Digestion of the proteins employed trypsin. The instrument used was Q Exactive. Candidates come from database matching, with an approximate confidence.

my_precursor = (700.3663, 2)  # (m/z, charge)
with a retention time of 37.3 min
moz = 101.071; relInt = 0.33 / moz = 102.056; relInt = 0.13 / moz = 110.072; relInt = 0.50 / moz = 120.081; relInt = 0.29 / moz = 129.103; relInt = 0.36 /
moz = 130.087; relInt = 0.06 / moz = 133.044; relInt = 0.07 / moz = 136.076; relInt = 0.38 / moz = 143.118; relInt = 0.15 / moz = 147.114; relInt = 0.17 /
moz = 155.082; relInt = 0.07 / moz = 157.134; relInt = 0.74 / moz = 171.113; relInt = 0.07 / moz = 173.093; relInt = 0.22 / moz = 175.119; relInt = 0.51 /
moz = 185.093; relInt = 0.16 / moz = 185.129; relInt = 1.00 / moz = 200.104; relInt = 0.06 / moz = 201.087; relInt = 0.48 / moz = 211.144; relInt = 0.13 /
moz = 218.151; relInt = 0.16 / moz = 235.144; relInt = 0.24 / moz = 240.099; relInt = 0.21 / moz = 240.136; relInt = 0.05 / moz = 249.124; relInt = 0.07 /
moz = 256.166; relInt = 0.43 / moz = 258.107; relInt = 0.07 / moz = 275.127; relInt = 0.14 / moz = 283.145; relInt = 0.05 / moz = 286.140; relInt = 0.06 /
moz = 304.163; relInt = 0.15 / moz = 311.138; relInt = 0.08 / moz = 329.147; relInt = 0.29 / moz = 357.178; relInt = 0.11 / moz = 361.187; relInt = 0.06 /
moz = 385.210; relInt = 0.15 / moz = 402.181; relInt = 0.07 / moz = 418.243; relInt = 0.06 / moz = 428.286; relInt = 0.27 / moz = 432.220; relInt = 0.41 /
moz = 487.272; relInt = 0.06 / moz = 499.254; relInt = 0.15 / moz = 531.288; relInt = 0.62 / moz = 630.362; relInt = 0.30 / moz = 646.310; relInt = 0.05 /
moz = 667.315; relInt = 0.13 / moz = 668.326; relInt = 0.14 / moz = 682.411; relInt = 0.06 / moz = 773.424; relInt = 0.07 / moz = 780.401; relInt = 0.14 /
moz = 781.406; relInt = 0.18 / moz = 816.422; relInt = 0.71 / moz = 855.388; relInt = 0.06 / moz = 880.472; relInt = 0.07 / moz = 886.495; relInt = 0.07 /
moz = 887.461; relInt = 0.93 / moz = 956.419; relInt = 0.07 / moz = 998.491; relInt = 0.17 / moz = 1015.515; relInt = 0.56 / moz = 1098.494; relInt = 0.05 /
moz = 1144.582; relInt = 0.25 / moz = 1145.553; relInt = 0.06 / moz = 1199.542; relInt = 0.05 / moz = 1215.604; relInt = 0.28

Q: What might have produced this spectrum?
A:
* ALAEQADAVVQER 99%

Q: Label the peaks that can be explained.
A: [(175.119, "y1"), (304.163, "y2"), (432.220, "y3"), (531.288, "y4"), (630.362, "y5"), (816.422, "y7"), (887.461, "y8"), (1015.515, "y9"), (1144.582, "y10"), (1215.604, "y11"), (185.129, "b2"), (256.166, "b3"), (385.210, "b4"), (998.491, "y9-NH3"), (499.254, "y9-H2O++"), (157.134, "a2"), (143.118, "internal-AV-CO"), (171.113, "internal-AV"), (173.093, "internal-AE-CO"), (200.104, "internal-QA"), (201.087, "internal-AE"), (240.099, "internal-EQ-H2O"), (258.107, "internal-EQ"), (286.140, "internal-DAV"), (311.138, "internal-AEQ-H2O"), (329.147, "internal-AEQ"), (357.178, "internal-VQE"), (101.071, "Imm-Q"), (102.056, "Imm-E")]

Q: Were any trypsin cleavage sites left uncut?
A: Missed cleavages: none.

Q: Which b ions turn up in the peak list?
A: b2, b3 and b4.

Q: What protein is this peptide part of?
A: Transcriptional regulator, MarR family (MXAN_6833, Q1CXC3), residues 154 to 166.

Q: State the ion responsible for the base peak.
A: Peak m/z 185.129 -> b2: the first 2 residues (AL), charge 1+.